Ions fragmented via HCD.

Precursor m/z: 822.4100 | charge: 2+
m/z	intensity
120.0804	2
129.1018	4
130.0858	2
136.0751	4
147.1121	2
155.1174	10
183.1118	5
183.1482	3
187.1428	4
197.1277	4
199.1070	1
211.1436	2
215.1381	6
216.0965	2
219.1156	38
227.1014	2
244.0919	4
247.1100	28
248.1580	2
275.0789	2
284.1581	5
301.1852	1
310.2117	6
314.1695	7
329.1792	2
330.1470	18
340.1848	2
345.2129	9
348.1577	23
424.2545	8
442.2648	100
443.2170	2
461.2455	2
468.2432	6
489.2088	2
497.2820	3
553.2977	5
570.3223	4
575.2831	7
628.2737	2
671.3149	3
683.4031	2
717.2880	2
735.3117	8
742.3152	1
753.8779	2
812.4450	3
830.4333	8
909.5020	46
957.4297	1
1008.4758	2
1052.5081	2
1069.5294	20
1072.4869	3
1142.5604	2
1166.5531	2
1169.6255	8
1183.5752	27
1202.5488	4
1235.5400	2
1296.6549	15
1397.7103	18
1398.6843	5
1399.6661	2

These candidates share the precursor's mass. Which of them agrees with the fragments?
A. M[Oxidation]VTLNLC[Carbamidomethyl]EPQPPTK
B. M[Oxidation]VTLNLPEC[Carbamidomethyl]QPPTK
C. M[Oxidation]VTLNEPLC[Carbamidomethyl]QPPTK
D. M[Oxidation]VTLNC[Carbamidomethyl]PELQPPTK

The answer is D.

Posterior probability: 99%
Marked peaks: 129.1018 is y1-H2O; 130.0858 is y1-NH3; 147.1121 is y1; 183.1118 is b2-CH4SO; 187.1428 is int TL-CO; 197.1277 is int TL-H2O; 199.1070 is int PT; 215.1381 is int TL; 219.1156 is a2; 227.1014 is int PE; 247.1100 is b2; 248.1580 is y2; 275.0789 is int NC[Carbamidomethyl]; 284.1581 is b3-CH4SO; 329.1792 is int TLN; 330.1470 is b3-H2O; 340.1848 is int PEL; 345.2129 is y3; 348.1577 is b3; 424.2545 is y4-H2O; 442.2648 is y4; 461.2455 is b4; 468.2432 is int PELQ; 489.2088 is int TLNC[Carbamidomethyl]; 553.2977 is y5-NH3; 570.3223 is y5; 575.2831 is b5; 671.3149 is b6-CH4SO; 683.4031 is y6; 735.3117 is b6; 812.4450 is y7; 909.5020 is y8; 1052.5081 is y9-NH3; 1069.5294 is y9; 1166.5531 is y10-NH3; 1183.5752 is y10; 1202.5488 is b10; 1296.6549 is y11; 1397.7103 is y12